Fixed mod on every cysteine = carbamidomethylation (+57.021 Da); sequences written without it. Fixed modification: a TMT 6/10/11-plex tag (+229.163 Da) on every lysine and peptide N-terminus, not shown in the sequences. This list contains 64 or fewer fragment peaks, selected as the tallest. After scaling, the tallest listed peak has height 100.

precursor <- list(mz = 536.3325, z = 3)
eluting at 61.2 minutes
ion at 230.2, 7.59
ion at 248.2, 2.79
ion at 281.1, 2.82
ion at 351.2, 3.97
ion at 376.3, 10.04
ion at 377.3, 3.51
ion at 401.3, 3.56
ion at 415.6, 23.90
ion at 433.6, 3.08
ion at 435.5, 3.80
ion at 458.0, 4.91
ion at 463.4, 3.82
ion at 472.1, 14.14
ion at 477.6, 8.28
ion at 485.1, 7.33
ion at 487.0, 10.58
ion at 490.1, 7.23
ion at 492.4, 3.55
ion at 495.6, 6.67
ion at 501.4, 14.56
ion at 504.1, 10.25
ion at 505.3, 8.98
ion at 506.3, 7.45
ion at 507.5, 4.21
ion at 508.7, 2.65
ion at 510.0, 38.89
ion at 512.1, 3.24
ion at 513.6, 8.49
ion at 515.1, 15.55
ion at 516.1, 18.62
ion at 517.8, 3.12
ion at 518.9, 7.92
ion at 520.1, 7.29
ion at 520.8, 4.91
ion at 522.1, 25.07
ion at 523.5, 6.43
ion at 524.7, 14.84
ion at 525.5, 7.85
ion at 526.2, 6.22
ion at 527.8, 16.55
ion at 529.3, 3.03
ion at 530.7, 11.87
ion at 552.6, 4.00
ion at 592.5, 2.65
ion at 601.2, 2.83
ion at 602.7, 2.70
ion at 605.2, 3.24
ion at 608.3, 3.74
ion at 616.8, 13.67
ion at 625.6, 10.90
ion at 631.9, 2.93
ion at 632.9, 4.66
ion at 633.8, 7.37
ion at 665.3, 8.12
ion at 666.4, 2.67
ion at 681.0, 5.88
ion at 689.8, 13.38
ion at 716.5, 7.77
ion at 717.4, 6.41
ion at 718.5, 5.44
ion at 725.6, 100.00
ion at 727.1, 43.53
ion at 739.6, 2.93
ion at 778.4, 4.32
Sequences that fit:
  LKEICEK: 90%
Elemental formula: C63[13C]12H130N13[15N]3O19S; Matched intensity: 13%; Bond coverage: 3 of 6; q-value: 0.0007; Protein match: 1-phosphatidylinositol 4,5-bisphosphate phosphodiesterase beta-1 (PLCB1, Q9NQ66); Protein's organism: Homo sapiens
What each peak is: 376.3: y1; 377.3: y1 isotope; 415.6: b3²⁺; 472.1: b4²⁺; 616.8: b6²⁺; 665.3: y3; 666.4: y3 isotope; 778.4: y4

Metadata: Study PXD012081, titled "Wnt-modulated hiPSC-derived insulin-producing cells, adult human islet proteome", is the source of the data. Species: Homo sapiens. Conditions of this sample: run type: fraction series; material: hiPSC-derived pancreatic endocrine cells and adult pancreatic islets (mixed in TMT pool); extract: basic pH reversed-phase peptide fraction. Enzyme: trypsin. Instrument: Orbitrap Fusion, CID. Expect fragment mass errors of up to 0.5 m/z.